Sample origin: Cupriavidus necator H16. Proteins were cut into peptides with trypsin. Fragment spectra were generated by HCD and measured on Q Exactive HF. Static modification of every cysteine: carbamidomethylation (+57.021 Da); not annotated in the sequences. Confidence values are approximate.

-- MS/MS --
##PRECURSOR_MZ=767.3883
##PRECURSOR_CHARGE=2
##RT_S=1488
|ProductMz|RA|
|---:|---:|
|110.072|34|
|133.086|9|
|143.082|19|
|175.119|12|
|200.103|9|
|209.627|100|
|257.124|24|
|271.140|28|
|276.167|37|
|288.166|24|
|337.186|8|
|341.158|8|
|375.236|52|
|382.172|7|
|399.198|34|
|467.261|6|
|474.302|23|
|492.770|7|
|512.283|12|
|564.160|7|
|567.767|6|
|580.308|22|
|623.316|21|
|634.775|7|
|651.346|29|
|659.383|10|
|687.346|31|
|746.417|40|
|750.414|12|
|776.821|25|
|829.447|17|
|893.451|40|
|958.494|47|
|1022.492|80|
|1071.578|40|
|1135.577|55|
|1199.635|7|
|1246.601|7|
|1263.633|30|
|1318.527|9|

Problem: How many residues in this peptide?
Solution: Length: 14 residues.

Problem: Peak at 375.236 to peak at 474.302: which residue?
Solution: Peak-to-peak difference 99.066; matches valine (V), residue mass 99.068.

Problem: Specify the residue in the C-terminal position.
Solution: Arginine (R)

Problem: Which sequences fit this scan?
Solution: AAQQLEM[+15.9949]SNAVVTR, 99%

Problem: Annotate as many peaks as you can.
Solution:
b2 143.082
y1 175.119
int AQ 200.103
int QQ 257.124
b3 271.140
y2 276.167
y3 375.236
b4-NH3 382.172
b4 399.198
y4 474.302
b5 512.283
b6-H2O 623.316
y6 659.383
y12-H2O^2 687.346
y7 746.417
y8-CH4SO 829.447
y8 893.451
y9-CH4SO 958.494
y9 1022.492
y10-CH4SO 1071.578
y10 1135.577
y11-CH4SO 1199.635
y11-NH3 1246.601
y11 1263.633

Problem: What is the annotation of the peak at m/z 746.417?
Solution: For m/z 746.417, the assignment is y7: the last 7 residues (SNAVVTR), charge 1+.

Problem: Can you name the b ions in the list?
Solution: b2, b3, b4 and b5.

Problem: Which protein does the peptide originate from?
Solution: LysR family transcriptional regulator (H16_A3705, Q0K5G0), residues 22 to 35.

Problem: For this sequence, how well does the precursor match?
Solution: Calculated m/z: 767.3881; error: +0.2 ppm.